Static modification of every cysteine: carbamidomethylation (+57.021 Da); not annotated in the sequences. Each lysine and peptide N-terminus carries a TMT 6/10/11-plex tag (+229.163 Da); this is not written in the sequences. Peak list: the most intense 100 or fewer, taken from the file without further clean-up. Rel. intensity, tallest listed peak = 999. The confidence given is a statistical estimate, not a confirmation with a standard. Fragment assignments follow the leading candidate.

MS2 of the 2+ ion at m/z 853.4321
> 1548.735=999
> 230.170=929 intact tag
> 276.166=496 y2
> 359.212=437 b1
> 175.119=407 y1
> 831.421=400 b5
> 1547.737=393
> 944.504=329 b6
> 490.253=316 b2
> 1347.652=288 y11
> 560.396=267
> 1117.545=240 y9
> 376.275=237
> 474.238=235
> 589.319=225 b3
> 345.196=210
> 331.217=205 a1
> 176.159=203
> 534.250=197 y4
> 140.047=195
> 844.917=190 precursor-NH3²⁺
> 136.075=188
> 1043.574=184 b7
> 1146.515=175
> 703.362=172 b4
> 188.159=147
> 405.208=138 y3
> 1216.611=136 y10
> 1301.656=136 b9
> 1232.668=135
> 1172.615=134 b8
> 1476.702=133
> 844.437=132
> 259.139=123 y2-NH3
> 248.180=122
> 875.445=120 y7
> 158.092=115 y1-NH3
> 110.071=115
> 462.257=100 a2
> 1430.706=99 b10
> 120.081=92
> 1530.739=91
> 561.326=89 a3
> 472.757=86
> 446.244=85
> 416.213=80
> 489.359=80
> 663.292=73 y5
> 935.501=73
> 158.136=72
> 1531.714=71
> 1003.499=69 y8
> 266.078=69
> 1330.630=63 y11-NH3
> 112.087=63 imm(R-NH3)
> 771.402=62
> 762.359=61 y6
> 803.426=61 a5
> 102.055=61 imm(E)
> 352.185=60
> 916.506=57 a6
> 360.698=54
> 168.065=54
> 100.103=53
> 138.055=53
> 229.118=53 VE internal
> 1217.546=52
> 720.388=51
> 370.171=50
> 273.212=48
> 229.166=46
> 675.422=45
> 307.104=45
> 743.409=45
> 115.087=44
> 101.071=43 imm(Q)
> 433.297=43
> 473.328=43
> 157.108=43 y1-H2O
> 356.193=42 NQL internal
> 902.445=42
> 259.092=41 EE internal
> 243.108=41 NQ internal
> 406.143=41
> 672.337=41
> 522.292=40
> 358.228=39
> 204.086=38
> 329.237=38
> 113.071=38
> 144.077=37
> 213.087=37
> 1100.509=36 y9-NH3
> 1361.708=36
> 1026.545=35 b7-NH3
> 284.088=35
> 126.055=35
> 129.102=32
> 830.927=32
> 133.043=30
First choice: EMVNQLVEEETR (confidence 0.99)
Chemical formula: C68[13C]4H121N18[15N]O26S | Calculated monoisotopic mass: 1704.8555 Da | Precursor error: -3.5 ppm | Explained intensity: 54% | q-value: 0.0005 | Precursor neutral mass: 1704.850 Da | Stretches of unproven order: none

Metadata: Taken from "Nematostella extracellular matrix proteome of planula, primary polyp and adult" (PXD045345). Organism of origin: Nematostella vectensis. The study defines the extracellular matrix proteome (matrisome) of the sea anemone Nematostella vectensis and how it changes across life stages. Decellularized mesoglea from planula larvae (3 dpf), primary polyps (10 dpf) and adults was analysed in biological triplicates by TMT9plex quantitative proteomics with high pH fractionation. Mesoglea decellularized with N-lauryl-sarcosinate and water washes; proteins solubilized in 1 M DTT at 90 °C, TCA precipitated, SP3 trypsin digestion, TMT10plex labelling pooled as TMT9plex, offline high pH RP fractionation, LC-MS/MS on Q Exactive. Protease used: trypsin. The experiment used Q Exactive as its mass spectrometer.